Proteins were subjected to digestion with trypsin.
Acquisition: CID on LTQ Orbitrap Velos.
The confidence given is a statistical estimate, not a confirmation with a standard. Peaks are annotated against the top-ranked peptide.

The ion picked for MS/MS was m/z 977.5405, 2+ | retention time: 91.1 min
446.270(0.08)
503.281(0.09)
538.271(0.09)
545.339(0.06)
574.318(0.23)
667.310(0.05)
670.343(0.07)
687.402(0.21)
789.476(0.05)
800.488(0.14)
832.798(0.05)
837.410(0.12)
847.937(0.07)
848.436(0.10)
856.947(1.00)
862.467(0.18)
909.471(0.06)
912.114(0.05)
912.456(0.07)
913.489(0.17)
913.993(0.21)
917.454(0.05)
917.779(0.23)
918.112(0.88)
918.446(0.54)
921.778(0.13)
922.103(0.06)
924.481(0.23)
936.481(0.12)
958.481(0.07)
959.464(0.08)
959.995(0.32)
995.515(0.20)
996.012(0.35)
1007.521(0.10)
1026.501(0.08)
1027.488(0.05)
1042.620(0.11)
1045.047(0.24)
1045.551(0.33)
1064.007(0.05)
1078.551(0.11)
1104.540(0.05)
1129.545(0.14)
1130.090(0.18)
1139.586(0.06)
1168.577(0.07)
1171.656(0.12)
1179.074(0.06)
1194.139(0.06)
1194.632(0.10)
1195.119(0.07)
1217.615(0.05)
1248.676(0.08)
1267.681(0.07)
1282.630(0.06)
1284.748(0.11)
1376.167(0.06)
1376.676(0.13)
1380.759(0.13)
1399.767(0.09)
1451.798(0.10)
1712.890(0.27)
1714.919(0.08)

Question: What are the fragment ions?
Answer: y4 at 503.281; y5 at 574.318; b6 at 670.343; y6 at 687.402; y7 at 800.488; y15-H2O^2 at 847.937; y15-NH3^2 at 848.436; y15^2 at 856.947; b8 at 912.456; y16^2 at 913.489; y16^2 M+1 at 913.993; y9 at 1042.620; y10 at 1171.656; b11 at 1267.681; y11 at 1284.748; b12 at 1380.759; y12 at 1399.767; b13 at 1451.798; y15 at 1712.890

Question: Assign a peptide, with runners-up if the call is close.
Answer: KIPSQ[+0.9840]DLEELLIAQVEK
Estimated probability: 95%
Could also be: none in contention

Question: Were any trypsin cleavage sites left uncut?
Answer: 1, located after K1.

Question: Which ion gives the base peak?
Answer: It is y15^2 at m/z 856.947: the last 15 residues (PSQDLEELLIAQVEK), charge 2+.

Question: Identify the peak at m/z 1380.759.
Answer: At m/z 1380.759 the ion is b12, which denotes the first 12 residues (KIPSQDLEELLI), charge 1+.

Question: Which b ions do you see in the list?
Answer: b6, b8, b11, b12 and b13.